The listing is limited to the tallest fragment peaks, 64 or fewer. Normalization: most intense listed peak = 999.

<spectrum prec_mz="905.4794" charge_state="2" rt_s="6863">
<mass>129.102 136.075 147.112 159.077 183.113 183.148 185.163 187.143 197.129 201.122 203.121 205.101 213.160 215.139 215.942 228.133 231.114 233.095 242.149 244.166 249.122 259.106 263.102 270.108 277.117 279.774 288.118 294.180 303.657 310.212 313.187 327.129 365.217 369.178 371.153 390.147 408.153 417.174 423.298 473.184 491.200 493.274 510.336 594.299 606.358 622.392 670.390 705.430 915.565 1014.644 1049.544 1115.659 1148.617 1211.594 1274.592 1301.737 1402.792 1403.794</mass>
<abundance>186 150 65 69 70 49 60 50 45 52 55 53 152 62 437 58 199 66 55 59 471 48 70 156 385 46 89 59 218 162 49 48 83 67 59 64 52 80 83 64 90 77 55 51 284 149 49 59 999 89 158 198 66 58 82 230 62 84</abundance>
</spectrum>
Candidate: EFMTGETVPIVLQAFK
Reliability: 0.99
Mods: none
Molecular formula: C84H132N18O24S
Monoisotopic mass: 1808.9383 Da
Precursor error: +3.3 ppm
Intensity explained: 65%
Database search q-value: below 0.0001
Protein match: Glutamate--tRNA ligase (gltX, A0AAX1K1D0)
Taxon: Streptococcus mutans
Residues whose order the peaks leave open: E1-F2, G5-T7, P9-I10
Fragment assignments: {"y1-H2O": 129.102, "y1": 147.112, "int. TG": 159.077, "int. TV-H2O": 183.113, "int. IV-CO": 185.163, "int. VP": 197.129, "int. TV": 201.122, "int. MT-CO": 205.101, "int. IV": 213.160, "int. MT": 233.095, "int. LQ": 242.149, "a2": 249.122, "b2-H2O": 259.106, "int. TGE-H2O": 270.108, "b2": 277.117, "int. TGE": 288.118, "y2": 294.180, "int. VPI": 310.212, "int. LQA": 313.187, "y3": 365.217, "b3-H2O": 390.147, "b3": 408.153, "int. PIVL": 423.298, "b4-H2O": 491.200, "y4": 493.274, "y5": 606.358, "int. PIVLQA": 622.392, "y6": 705.430, "y8": 915.565, "y9": 1014.644, "y12": 1301.737, "y13": 1402.792, "y13 M+1": 1403.794}

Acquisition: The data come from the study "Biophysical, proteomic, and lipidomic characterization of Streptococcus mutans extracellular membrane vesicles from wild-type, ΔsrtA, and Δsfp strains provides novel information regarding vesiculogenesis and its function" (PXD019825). Source organism: Streptococcus mutans serotype C. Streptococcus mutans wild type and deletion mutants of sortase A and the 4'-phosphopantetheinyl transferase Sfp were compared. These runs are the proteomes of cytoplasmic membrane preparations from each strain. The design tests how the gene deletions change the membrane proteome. Sample conditions: material: cytoplasmic membrane; medium: Terleckyj defined medium; genotype: wild type. The proteins underwent trypsin digestion. These spectra were measured on Q Exactive HF.